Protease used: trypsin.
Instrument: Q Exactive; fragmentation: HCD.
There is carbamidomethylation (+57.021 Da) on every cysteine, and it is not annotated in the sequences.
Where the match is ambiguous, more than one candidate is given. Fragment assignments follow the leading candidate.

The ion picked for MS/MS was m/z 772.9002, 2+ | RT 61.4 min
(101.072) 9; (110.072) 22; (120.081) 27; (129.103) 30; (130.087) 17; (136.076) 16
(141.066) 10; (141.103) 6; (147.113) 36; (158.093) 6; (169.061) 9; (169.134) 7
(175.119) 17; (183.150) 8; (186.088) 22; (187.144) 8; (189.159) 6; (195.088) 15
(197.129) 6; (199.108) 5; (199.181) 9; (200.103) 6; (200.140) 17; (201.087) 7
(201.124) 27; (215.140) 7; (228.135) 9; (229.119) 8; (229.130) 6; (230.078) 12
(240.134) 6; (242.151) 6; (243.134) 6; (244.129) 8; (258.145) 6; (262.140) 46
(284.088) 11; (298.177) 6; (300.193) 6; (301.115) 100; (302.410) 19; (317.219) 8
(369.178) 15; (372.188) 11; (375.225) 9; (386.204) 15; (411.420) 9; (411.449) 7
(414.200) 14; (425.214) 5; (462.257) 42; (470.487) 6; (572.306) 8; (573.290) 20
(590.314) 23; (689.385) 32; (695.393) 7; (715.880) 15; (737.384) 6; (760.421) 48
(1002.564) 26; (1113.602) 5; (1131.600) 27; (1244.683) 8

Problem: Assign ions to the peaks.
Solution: 147.11 (y1), 262.14 (y2), 375.23 (y3), 462.26 (y4), 590.31 (y5), 689.39 (y6), 760.42 (y7), 1002.56 (y8), 1131.60 (y9), 1244.68 (y10), 737.38 (y12++), 186.09 (b2), 301.12 (b3), 414.20 (b4), 129.10 (y1-H2O), 130.09 (y1-NH3), 244.13 (y2-H2O), 572.31 (y5-H2O), 573.29 (y5-NH3), 1113.60 (y9-H2O), 169.06 (b2-NH3), 284.09 (b3-NH3), 158.09 (a2), 386.20 (a4), 200.14 (internal-VQ-CO), 201.12 (internal-SL), 215.14 (internal-IE-CO), 228.14 (internal-VQ), 229.12 (internal-DI), 230.08 (internal-ND), 243.13 (internal-IE), 372.19 (internal-EK(gg)), 101.07 (Imm-Q)

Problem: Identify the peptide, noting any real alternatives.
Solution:
1) ANDIEK(gg)AVQSLDK	very high

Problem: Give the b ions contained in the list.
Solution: b2, b3 and b4.

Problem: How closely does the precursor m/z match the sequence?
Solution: The m/z calculates to 772.8994, so the error is +1.1 ppm.